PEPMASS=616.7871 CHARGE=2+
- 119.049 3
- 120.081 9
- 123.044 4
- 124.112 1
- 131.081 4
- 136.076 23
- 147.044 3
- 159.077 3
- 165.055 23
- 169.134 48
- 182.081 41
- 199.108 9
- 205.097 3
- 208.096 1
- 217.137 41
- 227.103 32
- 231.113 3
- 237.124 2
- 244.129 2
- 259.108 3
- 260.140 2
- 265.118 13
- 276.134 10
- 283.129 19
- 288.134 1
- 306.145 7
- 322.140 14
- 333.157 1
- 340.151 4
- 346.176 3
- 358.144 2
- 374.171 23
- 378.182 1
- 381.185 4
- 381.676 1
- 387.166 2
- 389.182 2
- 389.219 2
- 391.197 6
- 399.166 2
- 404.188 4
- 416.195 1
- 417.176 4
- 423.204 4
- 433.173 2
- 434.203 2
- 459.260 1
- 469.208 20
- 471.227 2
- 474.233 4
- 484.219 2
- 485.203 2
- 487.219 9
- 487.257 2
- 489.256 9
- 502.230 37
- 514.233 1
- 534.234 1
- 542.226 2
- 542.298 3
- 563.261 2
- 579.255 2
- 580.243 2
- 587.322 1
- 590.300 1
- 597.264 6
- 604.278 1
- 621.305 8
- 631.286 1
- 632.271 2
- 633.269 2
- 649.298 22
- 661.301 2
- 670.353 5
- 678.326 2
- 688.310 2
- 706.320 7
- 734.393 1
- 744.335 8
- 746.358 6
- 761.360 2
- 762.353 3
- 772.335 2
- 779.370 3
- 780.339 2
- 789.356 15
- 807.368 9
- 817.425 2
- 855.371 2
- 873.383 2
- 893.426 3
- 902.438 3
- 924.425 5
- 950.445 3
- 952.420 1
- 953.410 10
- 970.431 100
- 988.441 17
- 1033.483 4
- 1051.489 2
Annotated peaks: 182.081 is y1, 283.129 is y2, 340.151 is y3, 487.219 is y4, 762.353 is y6, 988.441 is y8, 471.227 is b4, 746.358 is b6, 893.426 is b7, 950.445 is b8, 1051.489 is b9, 265.118 is y2-H2O, 322.140 is y3-H2O, 469.208 is y4-H2O, 597.264 is y5-H2O, 744.335 is y6-H2O, 873.383 is y7-H2O, 970.431 is y8-H2O, 1033.483 is b9-H2O, 217.137 is a2, 131.081 is int GT-CO, 159.077 is int GT, 199.108 is int PE-CO, 205.097 is int FG, 227.103 is int PE, 276.134 is int FQ, 288.134 is int FGT-H2O, 306.145 is int FGT, 333.157 is int QFG, 358.144 is int MPE, 374.171 is int PEF, 423.204 is int FQF, 434.203 is int QFGT, 502.230 is int PEFQ, 649.298 is int PEFQF, 706.320 is int PEFQFG, 120.081 is Imm-F, 136.076 is Imm-Y
Assignment: LMPEFQFGTY, probability 99%
PTMs: none
Matched intensity: 67%
Bond coverage: 6 of 9
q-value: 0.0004
Organism: Homo sapiens
Observed mass: 1231.560 Da

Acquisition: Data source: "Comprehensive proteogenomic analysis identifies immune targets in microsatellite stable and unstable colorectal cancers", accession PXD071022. The material is from Homo sapiens. Experimental condition: material: primary tumor tissue (colon); clinical group: colorectal adenocarcinoma; extract: HLA class I peptides (W6/32 immunoprecipitation). The spectra come from peptides that were not subjected to protease digestion. Instrument used: Orbitrap Ascend.